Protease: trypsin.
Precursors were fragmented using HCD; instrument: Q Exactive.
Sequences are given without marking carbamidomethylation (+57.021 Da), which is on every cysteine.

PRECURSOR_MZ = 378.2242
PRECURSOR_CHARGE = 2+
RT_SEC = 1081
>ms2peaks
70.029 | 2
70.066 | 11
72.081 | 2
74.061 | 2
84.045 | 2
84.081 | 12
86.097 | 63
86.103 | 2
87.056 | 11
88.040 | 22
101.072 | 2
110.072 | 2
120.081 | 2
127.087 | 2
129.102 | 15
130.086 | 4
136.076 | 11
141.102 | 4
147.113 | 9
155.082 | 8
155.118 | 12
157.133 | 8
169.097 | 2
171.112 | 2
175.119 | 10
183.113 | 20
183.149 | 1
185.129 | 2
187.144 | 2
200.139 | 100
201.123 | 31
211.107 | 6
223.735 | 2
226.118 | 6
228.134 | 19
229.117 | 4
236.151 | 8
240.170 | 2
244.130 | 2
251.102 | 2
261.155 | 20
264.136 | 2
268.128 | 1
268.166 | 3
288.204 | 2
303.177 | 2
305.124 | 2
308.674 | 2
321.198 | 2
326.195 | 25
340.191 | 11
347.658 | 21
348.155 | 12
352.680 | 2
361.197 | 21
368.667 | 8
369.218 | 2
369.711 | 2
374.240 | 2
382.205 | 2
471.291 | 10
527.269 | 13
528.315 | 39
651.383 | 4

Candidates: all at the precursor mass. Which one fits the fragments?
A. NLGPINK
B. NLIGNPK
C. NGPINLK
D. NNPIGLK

NLGPINK, labeled A.

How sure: very strong
Annotated peaks:
  200.139 a_2
  86.097 immonium L/I
  528.315 y_5
  261.155 y_2
  228.134 b_2
  129.102 y_1-18
  84.081 immonium K-17
  87.056 a_1
  70.066 immonium P
  471.291 y_4
  147.113 y_1
  236.151 y_4(2+)
  155.082 GP internal
  211.107 b_2-17
  130.086 y_1-17
  268.166 LGP internal
  244.130 y_2-17
  171.112 LG internal
  369.711 p-17(2+)
  382.205 b_4
  374.240 y_3
  369.218 p-18(2+)
  127.087 GP-28 internal
  321.198 y_6(2+)
  268.128 b_3-17